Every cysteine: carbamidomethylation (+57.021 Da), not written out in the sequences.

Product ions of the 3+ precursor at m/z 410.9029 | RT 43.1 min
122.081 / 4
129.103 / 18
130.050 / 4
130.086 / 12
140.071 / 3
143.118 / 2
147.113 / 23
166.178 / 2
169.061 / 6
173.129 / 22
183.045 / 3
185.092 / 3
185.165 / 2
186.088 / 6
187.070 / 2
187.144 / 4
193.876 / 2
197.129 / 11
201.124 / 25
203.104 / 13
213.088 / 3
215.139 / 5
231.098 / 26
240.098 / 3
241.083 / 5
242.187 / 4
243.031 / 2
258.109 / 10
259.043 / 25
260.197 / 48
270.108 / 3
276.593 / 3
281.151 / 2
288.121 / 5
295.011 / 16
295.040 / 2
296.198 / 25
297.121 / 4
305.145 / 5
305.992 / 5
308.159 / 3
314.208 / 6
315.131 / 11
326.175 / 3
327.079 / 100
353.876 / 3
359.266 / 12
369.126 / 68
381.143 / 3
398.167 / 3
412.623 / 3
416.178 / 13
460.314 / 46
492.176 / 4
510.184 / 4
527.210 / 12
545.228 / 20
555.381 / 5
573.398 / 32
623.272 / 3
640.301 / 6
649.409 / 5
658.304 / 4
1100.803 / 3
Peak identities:
147.11: y1 +K
260.20: y2 +I
359.27: y3 +V
460.31: y4 +T
573.40: y5 +I
231.10: b2 +TE
288.12: b3 +G
416.18: b4 +Q
658.30: b6 +EL
129.10: y1-H2O
130.09: y1-NH3
242.19: y2-H2O
213.09: b2-H2O
270.11: b3-H2O
398.17: b4-H2O
527.21: b5-H2O
640.30: b6-H2O
203.10: a2
296.20: internal-ITV-H2O
297.12: internal-EGQ-H2O
314.21: internal-ITV
315.13: internal-EGQ
Suggested sequence: TEGQELITVIK
Match probability: 99%
Molecular formula: C54H95N13O19; Matched intensity: 44%; Cleavages seen: 8 of 10; Protein: Interferon gamma receptor 1 (IFNGR1, P15260); Position in protein: 440-450; Organism: Homo sapiens; Precursor neutral mass: 1229.687 Da

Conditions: The sample originates from Homo sapiens. Proteins were digested with trypsin. MS/MS fragmentation: HCD.